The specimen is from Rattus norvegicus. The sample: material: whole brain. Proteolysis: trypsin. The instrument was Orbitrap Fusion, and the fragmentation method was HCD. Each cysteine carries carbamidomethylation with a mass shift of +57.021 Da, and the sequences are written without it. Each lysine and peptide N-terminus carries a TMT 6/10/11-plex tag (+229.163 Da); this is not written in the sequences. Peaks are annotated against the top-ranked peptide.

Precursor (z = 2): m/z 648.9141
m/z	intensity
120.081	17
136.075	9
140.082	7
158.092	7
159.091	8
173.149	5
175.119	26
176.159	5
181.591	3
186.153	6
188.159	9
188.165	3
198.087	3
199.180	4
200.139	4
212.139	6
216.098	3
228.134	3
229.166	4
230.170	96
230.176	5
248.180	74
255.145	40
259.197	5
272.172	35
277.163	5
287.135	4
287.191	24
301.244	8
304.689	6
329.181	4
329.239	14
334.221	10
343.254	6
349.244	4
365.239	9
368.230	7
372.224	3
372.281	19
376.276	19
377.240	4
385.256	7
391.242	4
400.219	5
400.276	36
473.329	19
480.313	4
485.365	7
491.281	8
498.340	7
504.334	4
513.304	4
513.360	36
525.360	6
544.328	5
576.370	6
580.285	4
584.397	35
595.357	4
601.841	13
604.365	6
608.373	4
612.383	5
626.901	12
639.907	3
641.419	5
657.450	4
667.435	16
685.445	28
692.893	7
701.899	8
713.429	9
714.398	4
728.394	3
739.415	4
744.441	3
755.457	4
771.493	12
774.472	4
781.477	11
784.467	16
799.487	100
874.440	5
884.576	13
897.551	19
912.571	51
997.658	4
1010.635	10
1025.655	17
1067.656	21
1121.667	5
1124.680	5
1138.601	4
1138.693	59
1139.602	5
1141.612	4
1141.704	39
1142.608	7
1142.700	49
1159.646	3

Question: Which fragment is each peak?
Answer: 175.119 = y1 +R, 272.172 = y2 +P, 385.256 = y3 +L, 498.340 = y4 +L, 612.383 = y5 +N, 713.429 = y6 +T, 784.467 = y7 +A, 897.551 = y8 +L, 1010.635 = y9 +L, 287.191 = b1 +G, 400.276 = b2 +L, 513.360 = b3 +L, 584.397 = b4 +A, 685.445 = b5 +T, 799.487 = b6 +N, 912.571 = b7 +L, 1025.655 = b8 +L, 158.092 = y1-NH3, 255.145 = y2-NH3, 368.230 = y3-NH3, 595.357 = y5-NH3, 667.435 = b5-H2O, 781.477 = b6-H2O, 259.197 = a1, 372.281 = a2, 485.365 = a3, 657.450 = a5, 771.493 = a6, 884.576 = a7, 997.658 = a8, 639.907 = precursor-H2O++, 198.087 = TN-H2O internal, 200.139 = NL-CO internal, 216.098 = TN internal, 228.134 = NL internal, 287.135 = ATN internal, 329.181 = TNL internal, 400.219 = LATN internal, 230.170 = tag ion

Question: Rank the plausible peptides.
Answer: GLLATNLLPR
Estimated confidence: high, 99%